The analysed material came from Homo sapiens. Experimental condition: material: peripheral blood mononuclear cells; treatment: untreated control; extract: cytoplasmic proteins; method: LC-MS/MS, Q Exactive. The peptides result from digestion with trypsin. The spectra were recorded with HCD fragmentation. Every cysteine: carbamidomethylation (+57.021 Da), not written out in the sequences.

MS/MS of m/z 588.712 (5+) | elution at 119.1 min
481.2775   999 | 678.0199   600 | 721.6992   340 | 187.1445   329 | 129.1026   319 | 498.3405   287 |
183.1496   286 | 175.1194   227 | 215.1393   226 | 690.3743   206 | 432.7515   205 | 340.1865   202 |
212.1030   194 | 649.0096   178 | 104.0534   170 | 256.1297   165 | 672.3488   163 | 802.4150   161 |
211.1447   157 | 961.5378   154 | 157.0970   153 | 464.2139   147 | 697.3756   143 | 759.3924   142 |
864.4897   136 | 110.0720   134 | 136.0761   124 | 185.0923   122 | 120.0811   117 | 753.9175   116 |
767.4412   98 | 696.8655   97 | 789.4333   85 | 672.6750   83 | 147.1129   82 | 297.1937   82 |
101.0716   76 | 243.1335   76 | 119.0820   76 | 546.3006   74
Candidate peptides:
1. GGPLPLEIMSGGGTHRPPRGPPSTSLGASR | highly likely
Modifications: none
Molecular formula: C125H207N41O39S
Calculated monoisotopic mass: 2938.5196 Da
Share of listed intensity explained: 33%
Backbone bonds with an ion: 8 of 29
From protein: Unconventional myosin-If (MYO1F, O00160)
Position in protein: 964-993
Taxon: Homo sapiens
Annotated peaks:
m/z 175.1194: y1
m/z 690.3743: y14++
m/z 649.0096: y20+++
m/z 678.0199: y21+++
m/z 721.6992: y22+++
m/z 759.3924: y23+++
m/z 802.4150: y24+++
m/z 212.1030: b3
m/z 340.1865: internal PLE
m/z 104.0534: imm M
m/z 110.0720: imm H